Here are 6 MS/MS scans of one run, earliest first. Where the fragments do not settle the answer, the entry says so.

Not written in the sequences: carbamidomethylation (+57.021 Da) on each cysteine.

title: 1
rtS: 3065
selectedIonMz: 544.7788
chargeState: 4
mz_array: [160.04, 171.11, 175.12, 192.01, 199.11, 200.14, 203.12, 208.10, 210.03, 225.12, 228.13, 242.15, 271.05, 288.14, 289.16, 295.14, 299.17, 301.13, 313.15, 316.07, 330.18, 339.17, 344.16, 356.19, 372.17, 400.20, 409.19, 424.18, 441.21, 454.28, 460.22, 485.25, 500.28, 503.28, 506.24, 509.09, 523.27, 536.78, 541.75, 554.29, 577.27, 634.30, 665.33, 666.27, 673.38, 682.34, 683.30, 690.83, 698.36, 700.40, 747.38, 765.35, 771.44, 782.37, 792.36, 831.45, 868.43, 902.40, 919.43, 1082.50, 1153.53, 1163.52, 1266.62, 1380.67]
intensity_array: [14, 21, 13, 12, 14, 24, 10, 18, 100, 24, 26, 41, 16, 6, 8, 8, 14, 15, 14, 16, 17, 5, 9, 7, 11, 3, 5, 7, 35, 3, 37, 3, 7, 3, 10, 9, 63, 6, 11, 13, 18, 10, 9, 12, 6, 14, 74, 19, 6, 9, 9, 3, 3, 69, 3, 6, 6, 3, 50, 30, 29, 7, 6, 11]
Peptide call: LQPTNQINIAYHVCPHNR via the M+1 peak
Probability: 99%
Modifications: only the fixed ones
Order not fixed by the main ion series: L1-Q2, P3-T4, P15-H16
Peak annotations:
| m/z | ion |
|---|---|
| 175.12 | y1 |
| 289.16 | y2 |
| 523.27 | y4 |
| 683.30 | y5 |
| 782.37 | y6 |
| 919.43 | y7 |
| 460.22 | y7++ |
| 1082.50 | y8 |
| 541.75 | y8++ |
| 1153.53 | y9 |
| 577.27 | y9++ |
| 1266.62 | y10 |
| 1380.67 | y11 |
| 690.83 | y11++ |
| 747.38 | y12++ |
| 868.43 | y14++ |
| 242.15 | b2 |
| 554.29 | b5 |
| 409.19 | y3-NH3 |
| 506.24 | y4-NH3 |
| 666.27 | y5-NH3 |
| 765.35 | y6-NH3 |
| 902.40 | y7-NH3 |
| 225.12 | b2-NH3 |
| 665.33 | b6-NH3 |
| 171.11 | internal PT-CO |
| 199.11 | internal PT |
| 200.14 | internal IN-CO |
| 228.13 | internal IN |
| 295.14 | internal PTN-H2O |
| 299.17 | internal NIA |
| 301.13 | internal YH |
| 313.15 | internal PTN |
| 344.16 | internal TNQ |
| 356.19 | internal NQI |
| 372.17 | internal AYH |
| 400.20 | internal YHV |
| 441.21 | internal QPTN |
| 485.25 | internal IAYH |

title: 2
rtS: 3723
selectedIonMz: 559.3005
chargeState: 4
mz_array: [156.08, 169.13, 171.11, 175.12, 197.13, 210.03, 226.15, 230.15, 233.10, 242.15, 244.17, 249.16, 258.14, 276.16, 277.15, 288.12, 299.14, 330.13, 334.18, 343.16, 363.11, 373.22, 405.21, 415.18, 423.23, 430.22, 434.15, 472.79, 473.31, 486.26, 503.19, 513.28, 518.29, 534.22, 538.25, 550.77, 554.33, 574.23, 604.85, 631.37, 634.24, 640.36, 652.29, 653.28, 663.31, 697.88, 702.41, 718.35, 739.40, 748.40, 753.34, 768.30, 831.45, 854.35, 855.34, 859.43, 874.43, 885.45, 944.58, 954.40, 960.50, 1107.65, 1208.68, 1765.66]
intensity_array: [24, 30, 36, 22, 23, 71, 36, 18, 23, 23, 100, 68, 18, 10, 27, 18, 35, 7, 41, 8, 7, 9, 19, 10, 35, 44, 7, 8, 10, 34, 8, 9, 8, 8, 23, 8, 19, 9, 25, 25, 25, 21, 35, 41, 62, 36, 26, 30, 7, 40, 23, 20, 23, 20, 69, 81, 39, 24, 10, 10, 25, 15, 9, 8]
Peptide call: AVYLQYTDATYTKEITKPK via the M+1 peak
Probability: 99%
Modifications: none
Order not fixed by the main ion series: A1-V2, L4-Y6, T12-I15, T16-K17, P18-K19
Peak annotations:
| m/z | ion |
|---|---|
| 244.17 | y2 |
| 473.31 | y4 |
| 944.58 | y8 |
| 472.79 | y8++ |
| 1107.65 | y9 |
| 554.33 | y9++ |
| 1208.68 | y10 |
| 604.85 | y10++ |
| 640.36 | y11++ |
| 697.88 | y12++ |
| 748.40 | y13++ |
| 171.11 | b2 |
| 334.18 | b3 |
| 226.15 | y2-H2O |
| 631.37 | y11-H2O++ |
| 739.40 | y13-H2O++ |
| 885.45 | y15-NH3++ |
| 288.12 | internal TDA |
| 405.21 | internal YLQ |

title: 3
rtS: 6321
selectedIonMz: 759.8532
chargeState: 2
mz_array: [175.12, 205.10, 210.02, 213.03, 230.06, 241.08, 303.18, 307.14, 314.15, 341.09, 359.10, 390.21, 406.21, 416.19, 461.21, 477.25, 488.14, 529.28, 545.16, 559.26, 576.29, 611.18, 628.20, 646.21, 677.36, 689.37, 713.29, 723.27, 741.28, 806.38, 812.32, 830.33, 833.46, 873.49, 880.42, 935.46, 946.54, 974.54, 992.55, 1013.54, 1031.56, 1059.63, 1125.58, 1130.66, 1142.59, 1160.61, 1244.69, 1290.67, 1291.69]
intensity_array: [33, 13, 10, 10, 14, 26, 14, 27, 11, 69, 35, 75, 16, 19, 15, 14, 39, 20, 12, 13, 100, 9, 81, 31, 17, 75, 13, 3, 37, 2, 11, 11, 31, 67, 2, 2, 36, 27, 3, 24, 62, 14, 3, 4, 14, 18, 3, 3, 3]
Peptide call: CSQ[Ammonia-loss]EGTLALWSQR
Probability: 70%
Alternatives: another sequence or form (30%)
Peak annotations:
| m/z | ion |
|---|---|
| 175.12 | y1 |
| 303.18 | y2 |
| 390.21 | y3 |
| 576.29 | y4 |
| 689.37 | y5 |
| 873.49 | y7 |
| 974.54 | y8 |
| 1031.56 | y9 |
| 1160.61 | y10 |
| 359.10 | b3 |
| 488.14 | b4 |
| 545.16 | b5 |
| 646.21 | b6 |
| 830.33 | b8 |
| 559.26 | y4-NH3 |
| 1013.54 | y9-H2O |
| 1142.59 | y10-H2O |
| 230.06 | b2-H2O |
| 341.09 | b3-H2O |
| 628.20 | b6-H2O |
| 741.28 | b7-H2O |
| 812.32 | b8-H2O |
| 241.08 | internal Q[Ammonia-loss]E |

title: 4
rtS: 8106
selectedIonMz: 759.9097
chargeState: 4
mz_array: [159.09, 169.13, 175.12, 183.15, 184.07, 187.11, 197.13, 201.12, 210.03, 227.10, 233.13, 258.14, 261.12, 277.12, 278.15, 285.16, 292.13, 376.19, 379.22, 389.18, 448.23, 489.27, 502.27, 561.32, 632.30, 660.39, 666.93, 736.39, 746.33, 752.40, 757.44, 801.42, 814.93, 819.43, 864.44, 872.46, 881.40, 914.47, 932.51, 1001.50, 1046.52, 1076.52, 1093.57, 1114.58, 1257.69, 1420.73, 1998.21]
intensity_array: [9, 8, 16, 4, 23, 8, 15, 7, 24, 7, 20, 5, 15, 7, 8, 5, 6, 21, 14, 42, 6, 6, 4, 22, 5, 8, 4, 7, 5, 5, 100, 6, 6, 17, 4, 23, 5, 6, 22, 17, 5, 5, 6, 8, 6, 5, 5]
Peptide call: IFDLLPVKETTYIPYQLEDPVLCLR via the M+1 peak
Probability: 90%
Modifications: only the fixed ones
Order not fixed by the main ion series: I1-D3, L5-T11, Y12-Q16, C23-L24
Peak annotations:
| m/z | ion |
|---|---|
| 175.12 | y1 |
| 448.23 | y3 |
| 561.32 | y4 |
| 660.39 | y5 |
| 757.44 | y6 |
| 379.22 | y6++ |
| 872.46 | y7 |
| 1001.50 | y8 |
| 1114.58 | y9 |
| 376.19 | b3 |
| 489.27 | b4 |
| 1257.69 | b11 |
| 1046.52 | y17-H2O++ |
| 169.13 | internal PV-CO |
| 197.13 | internal PV |
| 233.13 | internal PY-CO |
| 258.14 | internal KE |
| 261.12 | internal PY |
| 292.13 | internal YQ |
| 389.18 | internal PYQ |
| 502.27 | internal IPYQ |
| 746.33 | internal PYQLED |

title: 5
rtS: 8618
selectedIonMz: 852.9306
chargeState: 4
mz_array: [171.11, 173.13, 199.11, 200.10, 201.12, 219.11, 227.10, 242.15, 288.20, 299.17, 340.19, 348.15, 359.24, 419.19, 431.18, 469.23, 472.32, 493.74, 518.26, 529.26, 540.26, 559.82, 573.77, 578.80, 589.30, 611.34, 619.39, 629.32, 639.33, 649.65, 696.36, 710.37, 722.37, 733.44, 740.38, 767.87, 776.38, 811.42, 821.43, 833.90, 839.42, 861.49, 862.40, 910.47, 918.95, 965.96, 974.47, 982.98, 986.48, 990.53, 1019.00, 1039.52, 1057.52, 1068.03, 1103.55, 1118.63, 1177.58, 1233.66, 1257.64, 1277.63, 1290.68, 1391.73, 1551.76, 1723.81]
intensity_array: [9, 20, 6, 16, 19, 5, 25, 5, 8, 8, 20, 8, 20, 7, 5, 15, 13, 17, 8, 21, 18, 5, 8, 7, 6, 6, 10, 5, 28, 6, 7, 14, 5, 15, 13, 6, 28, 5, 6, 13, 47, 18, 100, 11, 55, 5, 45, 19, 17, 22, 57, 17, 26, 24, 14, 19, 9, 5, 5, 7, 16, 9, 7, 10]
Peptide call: VTPEIEAVAEFAVSQLGDCTGDKEQNFLALR via the M+1 peak
Probability: 99%
Modifications: only the fixed ones
Order not fixed by the main ion series: V1-T2, P3-A7, V8-E10, F11-A12, V13-S14, L30-R31
Peak annotations:
| m/z | ion |
|---|---|
| 288.20 | y2 |
| 359.24 | y3 |
| 472.32 | y4 |
| 619.39 | y5 |
| 733.44 | y6 |
| 861.49 | y7 |
| 990.53 | y8 |
| 1118.63 | y9 |
| 559.82 | y9++ |
| 1233.66 | y10 |
| 1290.68 | y11 |
| 1391.73 | y12 |
| 696.36 | y12++ |
| 1551.76 | y13 |
| 776.38 | y13++ |
| 833.90 | y14++ |
| 1723.81 | y15 |
| 862.40 | y15++ |
| 918.95 | y16++ |
| 982.98 | y17++ |
| 201.12 | b2 |
| 740.38 | b7 |
| 1039.52 | b10 |
| 1257.64 | b12 |
| 767.87 | y13-NH3++ |
| 974.47 | y17-NH3++ |
| 722.37 | b7-H2O |
| 821.43 | b8-H2O |
| 173.13 | a2 |
| 171.11 | internal AV |
| 199.11 | internal TP |
| 219.11 | internal FA |
| 227.10 | internal PE |
| 242.15 | internal QL |
| 299.17 | internal QLG |
| 340.19 | internal PEI |
| 348.15 | internal AEF |
| 419.19 | internal AEFA |
| 469.23 | internal PEIE |
| 540.26 | internal PEIEA |
| 639.33 | internal PEIEAV |

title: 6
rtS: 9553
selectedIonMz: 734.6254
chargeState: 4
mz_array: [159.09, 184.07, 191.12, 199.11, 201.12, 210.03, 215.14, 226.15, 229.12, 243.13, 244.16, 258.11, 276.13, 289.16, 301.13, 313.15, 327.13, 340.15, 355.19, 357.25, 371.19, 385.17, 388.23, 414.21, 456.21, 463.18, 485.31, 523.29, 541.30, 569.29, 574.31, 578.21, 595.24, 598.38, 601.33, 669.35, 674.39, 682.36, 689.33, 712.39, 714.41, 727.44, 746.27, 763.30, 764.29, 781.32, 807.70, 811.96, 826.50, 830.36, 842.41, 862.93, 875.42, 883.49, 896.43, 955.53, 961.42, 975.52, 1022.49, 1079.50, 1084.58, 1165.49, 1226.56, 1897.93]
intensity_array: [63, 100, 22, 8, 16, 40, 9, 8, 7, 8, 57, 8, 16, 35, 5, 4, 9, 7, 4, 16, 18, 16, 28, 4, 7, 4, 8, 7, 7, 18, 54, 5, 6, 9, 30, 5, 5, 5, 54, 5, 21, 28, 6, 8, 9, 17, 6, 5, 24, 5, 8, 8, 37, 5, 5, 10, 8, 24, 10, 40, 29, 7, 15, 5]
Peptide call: TDTYNWLLCPTGEALIEEVELQLPK via the M+3 peak
Probability: 90%
Modifications: only the fixed ones
Order not fixed by the main ion series: T1-N5, L7-C9, P10-I16, P24-K25
Peak annotations:
| m/z | ion |
|---|---|
| 244.16 | y2 |
| 357.25 | y3 |
| 485.31 | y4 |
| 598.38 | y5 |
| 727.44 | y6 |
| 826.50 | y7 |
| 955.53 | y8 |
| 1084.58 | y9 |
| 883.49 | y16++ |
| 595.24 | b5 |
| 781.32 | b6 |
| 226.15 | y2-H2O |
| 463.18 | b4-H2O |
| 578.21 | b5-NH3 |
| 763.30 | b6-H2O |
| 764.29 | b6-NH3 |
| 258.11 | internal GEA |
| 371.19 | internal ELQ |
| 385.17 | internal PTGE |
| 414.21 | internal NWL |
| 456.21 | internal PTGEA |
| 569.29 | internal PTGEAL |
| 159.09 | imm. W |

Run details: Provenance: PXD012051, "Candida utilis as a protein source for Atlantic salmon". Material from Salmo salar was analysed. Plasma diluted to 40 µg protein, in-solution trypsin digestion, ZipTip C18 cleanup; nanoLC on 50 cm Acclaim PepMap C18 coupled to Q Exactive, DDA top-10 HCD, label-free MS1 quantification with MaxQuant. The sample: material: blood plasma. Digestion: trypsin. Spectra from Q Exactive.